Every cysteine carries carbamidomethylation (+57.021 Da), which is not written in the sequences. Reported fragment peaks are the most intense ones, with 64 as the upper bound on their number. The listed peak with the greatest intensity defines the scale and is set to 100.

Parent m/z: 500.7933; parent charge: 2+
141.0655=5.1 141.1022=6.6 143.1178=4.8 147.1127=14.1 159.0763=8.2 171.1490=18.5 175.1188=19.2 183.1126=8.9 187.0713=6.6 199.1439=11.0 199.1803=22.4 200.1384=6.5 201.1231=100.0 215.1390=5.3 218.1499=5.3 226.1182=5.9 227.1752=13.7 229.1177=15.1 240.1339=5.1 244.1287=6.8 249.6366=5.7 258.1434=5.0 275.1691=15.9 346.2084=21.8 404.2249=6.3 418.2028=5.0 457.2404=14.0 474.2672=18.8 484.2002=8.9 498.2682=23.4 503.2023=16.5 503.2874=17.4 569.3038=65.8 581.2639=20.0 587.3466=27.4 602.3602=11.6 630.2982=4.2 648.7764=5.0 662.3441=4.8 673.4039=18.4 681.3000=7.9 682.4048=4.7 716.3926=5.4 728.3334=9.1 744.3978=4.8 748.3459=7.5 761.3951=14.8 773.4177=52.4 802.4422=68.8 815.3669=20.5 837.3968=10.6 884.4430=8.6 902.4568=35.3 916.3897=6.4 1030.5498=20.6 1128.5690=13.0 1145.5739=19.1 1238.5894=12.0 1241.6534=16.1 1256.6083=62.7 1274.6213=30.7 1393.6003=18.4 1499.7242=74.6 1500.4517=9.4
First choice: VVEAVVQTR [0.99]
Mods: none | Formula: C43H77N13O14 | Theoretical neutral mass: 999.5713 Da | Precursor mass error: +0.8 ppm | Matched intensity: 15% | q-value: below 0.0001 | Stretches of unproven order: Q7-T8
Peak assignments:
| m/z | ion |
|---|---|
| 175.1188 | y1 +R |
| 404.2249 | y3 +QT |
| 503.2874 | y4 +V |
| 602.3602 | y5 +V |
| 673.4039 | y6 +A |
| 802.4422 | y7 +E |
| 199.1439 | b2 +VV |
| 171.1490 | a2 |

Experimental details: Sample origin: Homo sapiens. The proteins had been digested by trypsin. Acquisition instrument: Q Exactive.